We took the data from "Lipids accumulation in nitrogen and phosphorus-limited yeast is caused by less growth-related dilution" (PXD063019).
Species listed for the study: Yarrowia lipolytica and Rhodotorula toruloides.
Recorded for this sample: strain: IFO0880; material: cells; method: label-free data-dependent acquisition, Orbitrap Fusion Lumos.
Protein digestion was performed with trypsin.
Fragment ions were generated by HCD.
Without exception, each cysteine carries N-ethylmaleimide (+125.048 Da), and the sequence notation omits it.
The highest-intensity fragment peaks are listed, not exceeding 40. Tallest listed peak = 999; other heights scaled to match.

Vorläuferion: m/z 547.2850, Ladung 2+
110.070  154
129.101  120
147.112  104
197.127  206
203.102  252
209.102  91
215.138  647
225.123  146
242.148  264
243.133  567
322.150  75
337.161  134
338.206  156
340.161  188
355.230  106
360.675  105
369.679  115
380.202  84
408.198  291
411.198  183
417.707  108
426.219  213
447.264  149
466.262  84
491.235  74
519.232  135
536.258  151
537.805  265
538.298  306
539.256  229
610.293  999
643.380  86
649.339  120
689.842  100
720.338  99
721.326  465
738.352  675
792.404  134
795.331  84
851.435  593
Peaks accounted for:
m/z 110.07: immonium H
m/z 203.10: y2
m/z 209.10: internal AH
m/z 215.14: a2
m/z 225.12: b2-H2O
m/z 242.15: internal LQ
m/z 243.13: b2
m/z 322.15: y3-H2O
m/z 337.16: internal QAH
m/z 338.21: b3-H2O
m/z 340.16: y3
m/z 355.23: internal LLQ
m/z 360.68: y7-H2O^2
m/z 369.68: y7^2
m/z 408.20: internal AQAH
m/z 411.20: y4
m/z 417.71: y8-NH3^2
m/z 426.22: y8^2
m/z 466.26: b4-H2O
m/z 539.26: y5
m/z 610.29: y6
m/z 720.34: y7-H2O
m/z 721.33: y7-NH3
m/z 738.35: y7
m/z 851.44: y8
Putative IDs: {"ELLQAQAHPS": 0.99}
Molecular formula: C47H76N14O16 | Calculated mass: 1092.5564 Da | Backbone bonds with an ion: 7 of 9 | Neutral mass: 1092.555 Da | Peptide ends: one end was not made by the enzyme